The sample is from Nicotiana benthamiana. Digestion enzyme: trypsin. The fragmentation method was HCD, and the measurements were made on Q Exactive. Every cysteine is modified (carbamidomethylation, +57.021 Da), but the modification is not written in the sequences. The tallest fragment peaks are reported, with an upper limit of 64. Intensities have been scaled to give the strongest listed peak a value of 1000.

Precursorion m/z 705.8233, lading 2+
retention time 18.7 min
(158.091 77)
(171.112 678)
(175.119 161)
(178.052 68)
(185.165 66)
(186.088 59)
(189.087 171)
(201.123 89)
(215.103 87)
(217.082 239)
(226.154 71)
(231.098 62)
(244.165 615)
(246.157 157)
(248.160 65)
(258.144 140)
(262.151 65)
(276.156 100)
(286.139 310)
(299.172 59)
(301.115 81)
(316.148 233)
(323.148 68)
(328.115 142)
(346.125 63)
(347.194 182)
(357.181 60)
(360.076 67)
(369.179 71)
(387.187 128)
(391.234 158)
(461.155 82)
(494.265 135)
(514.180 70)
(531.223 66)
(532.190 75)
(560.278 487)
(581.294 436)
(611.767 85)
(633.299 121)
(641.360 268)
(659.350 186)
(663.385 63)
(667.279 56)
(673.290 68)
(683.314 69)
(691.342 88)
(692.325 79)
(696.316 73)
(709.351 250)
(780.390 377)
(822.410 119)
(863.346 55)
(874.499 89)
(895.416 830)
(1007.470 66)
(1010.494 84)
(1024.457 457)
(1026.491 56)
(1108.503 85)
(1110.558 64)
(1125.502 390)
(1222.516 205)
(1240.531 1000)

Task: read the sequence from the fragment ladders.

The precursor ion (m/z 705.8233, charge 2+) has a neutral mass of 1409.632 Da.

y ladder, read from the C-terminal end, beginning with water plus a proton (19.018):
y2 276.156: +257.138 = a gap (could be E + K, or R + T, in either order)
y3 347.194: +71.038 = A
y4 494.265: +147.071 = F
y5 581.294: +87.029 = S
y6 709.351: +128.057 = Q
y7 780.390: +71.039 = A
y8 895.416: +115.026 = D
y9 1024.457: +129.041 = E
y10 1125.502: +101.045 = T
y11 1240.531: +115.029 = D
MH+ - last y ion: 170.11 = a gap (could be A + V, or G + L/I, in either order)

b series (read from the N-terminus; start 1.007, a proton):
b2 171.112: +170.105 = a gap (could be A + V, or G + L/I, in either order)
b3 286.139: +115.027 = D
b4 387.187: +101.048 = T

The steps fix [170.105 Da]DTEDAQSFA[257.138 Da], where a mass stands for residues that they leave open.

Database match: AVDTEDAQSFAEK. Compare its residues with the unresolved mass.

Gap 170.105 -> AV (170.106)
Gap 257.138 -> EK (257.138)
Calculated mass 1409.631 Da; observed 1409.632 Da.

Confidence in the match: firm, 99%
Peaks accounted for:
* 276.156 = y2 +EK
* 347.194 = y3 +A
* 494.265 = y4 +F
* 581.294 = y5 +S
* 709.351 = y6 +Q
* 780.390 = y7 +A
* 895.416 = y8 +D
* 1024.457 = y9 +E
* 1125.502 = y10 +T
* 1240.531 = y11 +D
* 171.112 = b2 +AV
* 286.139 = b3 +D
* 387.187 = b4 +T
* 691.342 = y6-H2O
* 692.325 = y6-NH3
* 1222.516 = y11-H2O
* 611.767 = y11-H2O²⁺
* 369.179 = b4-H2O
* 258.144 = a3
* 189.087 = DT-CO internal
* 215.103 = VD internal
* 217.082 = DT internal
* 231.098 = TE internal
* 316.148 = VDT internal
* 328.115 = DTE-H2O internal
* 346.125 = DTE internal